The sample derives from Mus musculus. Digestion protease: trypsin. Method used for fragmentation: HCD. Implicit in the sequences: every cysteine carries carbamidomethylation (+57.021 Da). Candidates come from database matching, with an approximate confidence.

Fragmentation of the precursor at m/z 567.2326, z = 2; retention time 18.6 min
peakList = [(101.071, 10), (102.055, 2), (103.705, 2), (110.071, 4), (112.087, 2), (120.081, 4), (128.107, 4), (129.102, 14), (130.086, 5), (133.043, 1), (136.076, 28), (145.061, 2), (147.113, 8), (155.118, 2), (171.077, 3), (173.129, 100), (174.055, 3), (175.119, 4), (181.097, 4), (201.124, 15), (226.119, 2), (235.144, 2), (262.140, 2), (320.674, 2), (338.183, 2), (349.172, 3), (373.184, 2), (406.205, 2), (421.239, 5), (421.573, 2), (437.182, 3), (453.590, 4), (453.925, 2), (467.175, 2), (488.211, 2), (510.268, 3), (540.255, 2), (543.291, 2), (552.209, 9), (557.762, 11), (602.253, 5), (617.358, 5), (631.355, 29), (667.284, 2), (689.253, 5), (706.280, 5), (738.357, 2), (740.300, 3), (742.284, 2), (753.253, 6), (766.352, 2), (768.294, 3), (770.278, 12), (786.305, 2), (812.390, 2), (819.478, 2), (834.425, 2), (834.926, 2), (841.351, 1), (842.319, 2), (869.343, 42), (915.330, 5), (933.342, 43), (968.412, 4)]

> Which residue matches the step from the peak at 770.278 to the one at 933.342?
The spacing comes out at 163.064. That corresponds to tyrosine (Y), residue mass 163.063.

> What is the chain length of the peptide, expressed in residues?
The peptide is 8 residues long.

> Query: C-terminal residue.
M, that is, methionine.

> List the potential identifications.
TVYW[Dioxidation]DRDM[Oxidation], 90%

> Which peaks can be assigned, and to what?
173.129	a2
933.342	y6
869.343	y6-CH4SO
136.076	imm Y
201.124	b2
770.278	y5
552.209	y4
753.253	y5-NH3
706.280	y5-CH4SO
915.330	y6-H2O
968.412	b7
437.182	y3
488.211	y4-CH4SO
467.175	y6^2
102.055	y1-CH4SO
112.087	imm R-NH3
373.184	y3-CH4SO

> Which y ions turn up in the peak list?
y3, y4, y5 and y6.